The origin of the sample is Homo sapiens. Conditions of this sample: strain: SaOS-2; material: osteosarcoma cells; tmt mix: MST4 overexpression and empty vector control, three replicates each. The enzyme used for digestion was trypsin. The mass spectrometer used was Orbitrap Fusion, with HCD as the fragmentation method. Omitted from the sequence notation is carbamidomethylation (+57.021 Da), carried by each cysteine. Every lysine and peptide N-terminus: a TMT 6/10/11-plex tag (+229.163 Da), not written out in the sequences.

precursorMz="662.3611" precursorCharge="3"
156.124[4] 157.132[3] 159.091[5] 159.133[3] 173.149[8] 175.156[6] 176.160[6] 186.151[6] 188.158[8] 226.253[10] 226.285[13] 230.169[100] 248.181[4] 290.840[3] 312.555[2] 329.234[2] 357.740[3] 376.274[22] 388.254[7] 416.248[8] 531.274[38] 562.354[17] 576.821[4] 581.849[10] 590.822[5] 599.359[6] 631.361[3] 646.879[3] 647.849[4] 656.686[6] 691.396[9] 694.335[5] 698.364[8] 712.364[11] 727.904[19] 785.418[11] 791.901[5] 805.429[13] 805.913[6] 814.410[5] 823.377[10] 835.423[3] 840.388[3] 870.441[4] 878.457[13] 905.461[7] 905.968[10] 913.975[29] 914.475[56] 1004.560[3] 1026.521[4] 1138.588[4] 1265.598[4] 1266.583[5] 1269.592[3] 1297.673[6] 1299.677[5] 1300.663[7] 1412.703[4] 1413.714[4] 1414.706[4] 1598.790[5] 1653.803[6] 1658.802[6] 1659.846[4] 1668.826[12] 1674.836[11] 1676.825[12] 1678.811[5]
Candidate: WDYEKNEWK - 99%
Modifications: only the fixed ones; Molecular formula: C85[13C]12H140N17[15N]3O24; Calculated monoisotopic mass: 1984.0663 Da; Matched intensity: 46%; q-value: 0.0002; Organism: Homo sapiens; Precursor neutral mass: 1984.061 Da; Order taken from the database: none
Explained peaks: 159.091 -> W immonium, 230.169 -> intact tag, 376.274 -> y1, 388.254 -> a1, 416.248 -> b1, 531.274 -> b2, 562.354 -> y2, 581.849 -> y5++, 590.822 -> b5++, 647.849 -> b6++, 656.686 -> precursor-NH3+++, 691.396 -> y3, 694.335 -> b3, 712.364 -> b7++, 727.904 -> y7++, 785.418 -> y8++, 805.429 -> y4, 823.377 -> b4